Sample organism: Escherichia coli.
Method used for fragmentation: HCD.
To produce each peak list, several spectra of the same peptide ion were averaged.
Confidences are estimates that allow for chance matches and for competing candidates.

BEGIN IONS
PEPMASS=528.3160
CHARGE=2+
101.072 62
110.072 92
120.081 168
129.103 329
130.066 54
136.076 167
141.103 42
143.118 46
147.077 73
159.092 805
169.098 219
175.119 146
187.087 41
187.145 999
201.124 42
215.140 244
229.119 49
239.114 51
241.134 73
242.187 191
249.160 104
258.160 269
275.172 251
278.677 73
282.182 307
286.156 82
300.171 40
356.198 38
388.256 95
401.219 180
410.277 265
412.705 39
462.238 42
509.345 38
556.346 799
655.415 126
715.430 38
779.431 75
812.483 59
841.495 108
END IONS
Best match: TLWVPALKQ (secure, 99%)
Mods: none
Monoisotopic mass: 1054.6175 Da
Explained intensity: 76%
Bond coverage: 6 of 8
From protein: 6-phosphogluconolactonase (pgl, P52697)
Organism: Escherichia coli
Order taken from the database: T1-L2, P5-A6
Matched peaks:
a2: 187.15
imm(W): 159.09
y5: 556.35
internal-PAL: 282.18
internal-WV-CO: 258.16
internal-PALK: 410.28
y2: 275.17
b2: 215.14
internal-PA: 169.10
internal-LK: 242.19
b3: 401.22
y6: 655.42
y7: 841.50
y3: 388.26
internal-WV: 286.16
y1: 147.08
y5++: 278.68
imm(Q): 101.07
internal-PA-CO: 141.10
internal-LW: 300.17